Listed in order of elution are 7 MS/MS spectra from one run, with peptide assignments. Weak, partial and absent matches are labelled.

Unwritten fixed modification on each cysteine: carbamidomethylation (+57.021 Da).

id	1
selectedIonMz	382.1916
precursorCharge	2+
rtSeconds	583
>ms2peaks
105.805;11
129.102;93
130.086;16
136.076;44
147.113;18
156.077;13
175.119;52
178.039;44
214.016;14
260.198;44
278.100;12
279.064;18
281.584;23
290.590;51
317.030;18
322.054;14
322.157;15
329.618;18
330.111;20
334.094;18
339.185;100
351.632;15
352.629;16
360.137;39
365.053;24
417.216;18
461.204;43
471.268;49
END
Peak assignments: nothing assigned
Proposed sequence: no peptide assigned

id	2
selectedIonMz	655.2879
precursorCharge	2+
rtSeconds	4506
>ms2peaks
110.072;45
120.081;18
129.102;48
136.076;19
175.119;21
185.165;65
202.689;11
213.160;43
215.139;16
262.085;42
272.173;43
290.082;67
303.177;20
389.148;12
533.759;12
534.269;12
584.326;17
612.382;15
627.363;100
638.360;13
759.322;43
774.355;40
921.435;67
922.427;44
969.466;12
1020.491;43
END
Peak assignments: 290.082 (b2), 921.435 (y7), 1020.491 (y8), 272.173 (y2), 262.085 (a2), 774.355 (y6), 175.119 (y1), 120.081 (imm(F)), 389.148 (b3)
Proposed sequence: CEVFCDQVPR
Est. probability: 0.90
Calculated monoisotopic mass: 1308.5591 Da
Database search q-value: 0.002
Protein: Peptidyl-prolyl cis-trans isomerase (SHCRBa_015_H09_R_30, A0A059Q1V5)
Position in protein: 14-23

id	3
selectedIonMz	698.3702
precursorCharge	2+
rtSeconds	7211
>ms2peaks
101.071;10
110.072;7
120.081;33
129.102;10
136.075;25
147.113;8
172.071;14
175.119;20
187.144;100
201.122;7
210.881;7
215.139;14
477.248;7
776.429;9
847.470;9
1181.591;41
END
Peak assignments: 187.144 (a2), 1181.591 (y11), 136.075 (imm(Y)), 172.071 (int GN), 215.139 (b2), 101.071 (imm(Q)), 129.102 (y1-H2O), 847.470 (y8), 776.429 (y7), 147.113 (y1), 477.248 (y4)
Proposed sequence: TIGNYASVLMAQK
Est. probability: 0.90
Calculated monoisotopic mass: 1394.7228 Da
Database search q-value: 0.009

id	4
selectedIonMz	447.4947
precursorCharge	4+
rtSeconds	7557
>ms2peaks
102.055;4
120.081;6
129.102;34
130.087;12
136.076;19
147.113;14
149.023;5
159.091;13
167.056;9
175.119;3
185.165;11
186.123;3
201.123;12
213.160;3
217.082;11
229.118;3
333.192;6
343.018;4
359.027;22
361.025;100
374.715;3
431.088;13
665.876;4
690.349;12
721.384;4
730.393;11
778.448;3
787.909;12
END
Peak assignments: 129.102 (y1-H2O), 147.113 (y1), 159.091 (imm(W)), 787.909 (y13++), 690.349 (y5), 130.087 (y1-NH3), 185.165 (a2), 730.393 (y12++), 333.192 (y2), 721.384 (y12-H2O++), 102.055 (imm(E)), 665.876 (y11++), 213.160 (b2)
Proposed sequence: VLDEGKLDKVEDLWK
Est. probability: 0.90
Calculated monoisotopic mass: 1785.9513 Da
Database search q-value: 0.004

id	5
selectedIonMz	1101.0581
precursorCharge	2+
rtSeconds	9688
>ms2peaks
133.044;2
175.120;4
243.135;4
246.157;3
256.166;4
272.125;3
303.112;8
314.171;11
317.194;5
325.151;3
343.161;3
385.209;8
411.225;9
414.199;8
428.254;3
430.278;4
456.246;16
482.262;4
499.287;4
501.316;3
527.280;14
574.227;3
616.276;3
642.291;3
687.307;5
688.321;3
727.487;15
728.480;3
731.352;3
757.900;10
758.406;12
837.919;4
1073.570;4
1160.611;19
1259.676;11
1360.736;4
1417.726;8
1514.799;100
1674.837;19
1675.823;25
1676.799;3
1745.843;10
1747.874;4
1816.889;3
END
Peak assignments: 1514.799 (y15), 1674.837 (y16), 1160.611 (y11), 456.246 (b5), 727.487 (y7), 527.280 (b6), 758.406 (y15++ isotope), 314.171 (int ALE), 1259.676 (y12), 757.900 (y15++), 1745.843 (y17), 303.112 (int AAC), 385.209 (b4), 1417.726 (y14), 687.307 (b7), 317.194 (y3), 175.120 (y1), 1073.570 (y10), 256.166 (b3), 243.135 (int LE), 837.919 (y16++), 499.287 (a6), 430.278 (y4), 1360.736 (y13), 1816.889 (y18), 246.157 (y2), 501.316 (y5), 428.254 (a5), 272.125 (int EAA), 133.044 (imm(C(cam)))
Proposed sequence: AALEAACPGTVSCADILALAAR
Est. probability: 0.99
Calculated monoisotopic mass: 2200.0980 Da
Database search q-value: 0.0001

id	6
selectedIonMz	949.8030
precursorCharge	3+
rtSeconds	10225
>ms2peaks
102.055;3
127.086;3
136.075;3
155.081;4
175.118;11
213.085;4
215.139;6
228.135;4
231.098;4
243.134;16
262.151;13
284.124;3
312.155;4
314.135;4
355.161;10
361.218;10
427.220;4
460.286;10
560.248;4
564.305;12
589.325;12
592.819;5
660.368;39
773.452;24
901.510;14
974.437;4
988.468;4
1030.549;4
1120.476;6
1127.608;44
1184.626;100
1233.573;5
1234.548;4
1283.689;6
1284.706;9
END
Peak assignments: 1184.626 (y11), 1127.608 (y10), 660.368 (y6), 773.452 (y7), 243.134 (b2), 901.510 (y8), 262.151 (y2), 589.325 (y5), 564.305 (y10++), 175.118 (y1), 361.218 (y3), 355.161 (int PEQ), 460.286 (y4), 215.139 (a2), 1283.689 (y12), 1120.476 (b10), 1233.573 (b11), 592.819 (y11++), 213.085 (int ET-H2O), 155.081 (int GP), 560.248 (b5), 312.155 (b3-H2O), 1030.549 (y9), 231.098 (int ET), 228.135 (int NL), 102.055 (imm(E)), 284.124 (int GPE), 127.086 (int GP-CO)
Proposed sequence: LESETGENLM[+15.9949]LTETVGPEQIAEVVSR
Est. probability: 0.99
Calculated monoisotopic mass: 2846.3855 Da
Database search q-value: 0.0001

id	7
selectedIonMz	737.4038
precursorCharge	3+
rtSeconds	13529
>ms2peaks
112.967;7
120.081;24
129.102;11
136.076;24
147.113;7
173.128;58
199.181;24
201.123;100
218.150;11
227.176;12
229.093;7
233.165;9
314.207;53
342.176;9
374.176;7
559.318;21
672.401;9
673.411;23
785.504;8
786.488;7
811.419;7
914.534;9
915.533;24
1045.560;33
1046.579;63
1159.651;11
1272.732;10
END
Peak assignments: nothing assigned
Proposed sequence: none found

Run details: Digestion protease: trypsin. What were the spectra measured on? Q Exactive.